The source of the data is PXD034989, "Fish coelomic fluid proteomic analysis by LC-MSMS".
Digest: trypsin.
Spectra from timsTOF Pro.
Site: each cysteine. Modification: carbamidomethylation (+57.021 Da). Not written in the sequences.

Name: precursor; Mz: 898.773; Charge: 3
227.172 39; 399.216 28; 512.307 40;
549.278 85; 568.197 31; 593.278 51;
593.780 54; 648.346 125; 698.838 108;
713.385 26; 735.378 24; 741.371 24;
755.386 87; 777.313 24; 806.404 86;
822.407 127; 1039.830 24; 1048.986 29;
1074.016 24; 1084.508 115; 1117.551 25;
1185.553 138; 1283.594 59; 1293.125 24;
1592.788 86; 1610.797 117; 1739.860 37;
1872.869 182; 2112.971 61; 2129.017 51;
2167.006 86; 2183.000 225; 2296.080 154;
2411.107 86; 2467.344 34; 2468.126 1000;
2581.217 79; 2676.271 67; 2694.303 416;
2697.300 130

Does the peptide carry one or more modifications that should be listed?
Nope.

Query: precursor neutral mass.
A neutral mass of 2693.297 Da follows from (m/z − 1.00728) × 3.

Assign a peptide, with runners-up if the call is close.
ILGDLAEDDHFGLITFDSSVSTWR [99%]

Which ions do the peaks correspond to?
b2 227.172 | b5 512.307 | y4 549.278 | y10++ 593.278 | y10++ iso1 593.780 | y5 648.346 | b13++ 698.838 | y6 735.378 | b14++ 755.386 | y7 822.407 | y9 1084.508 | y10 1185.553 | b12 1283.594 | b15-H2O 1592.788 | b15 1610.797 | b16-H2O 1739.860 | y19 2183.000 | y20 2296.080 | y21 2411.107 | y22 2468.126 | y23 2581.217 | parent 2694.303

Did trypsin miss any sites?
No site was missed.

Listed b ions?
b2, b5, b12, b13, b14 and b15.